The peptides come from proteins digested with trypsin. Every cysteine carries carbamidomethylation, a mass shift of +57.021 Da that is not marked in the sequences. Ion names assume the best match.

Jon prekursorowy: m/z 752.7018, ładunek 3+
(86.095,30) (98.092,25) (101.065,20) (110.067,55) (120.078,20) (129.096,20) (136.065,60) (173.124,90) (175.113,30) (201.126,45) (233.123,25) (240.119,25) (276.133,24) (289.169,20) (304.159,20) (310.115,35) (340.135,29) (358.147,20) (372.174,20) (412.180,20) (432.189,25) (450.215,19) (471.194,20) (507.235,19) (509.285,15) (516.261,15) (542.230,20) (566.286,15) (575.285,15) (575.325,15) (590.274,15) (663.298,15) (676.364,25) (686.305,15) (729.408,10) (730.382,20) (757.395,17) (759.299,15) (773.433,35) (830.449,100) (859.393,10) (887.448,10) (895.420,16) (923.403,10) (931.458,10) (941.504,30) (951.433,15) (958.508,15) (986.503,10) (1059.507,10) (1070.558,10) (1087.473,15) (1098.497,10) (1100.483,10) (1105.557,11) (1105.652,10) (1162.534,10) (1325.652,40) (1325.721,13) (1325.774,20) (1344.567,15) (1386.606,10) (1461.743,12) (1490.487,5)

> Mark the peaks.
y8 = 830.45; a2 = 173.12; b2 = 201.13; y12 = 1325.65; internal DHG = 310.12; y7 = 773.43; imm L/I = 86.10; y1 = 175.11; y9-NH3 = 941.50; y6 = 676.36; imm F = 120.08; y2 = 304.16; b7-CH4SO = 730.38; y5 = 575.33; y9 = 958.51; y10 = 1105.56; b8 = 931.46

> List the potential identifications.
TVM[Oxidation]LAFDHGYFQGPTTGLER, 0.98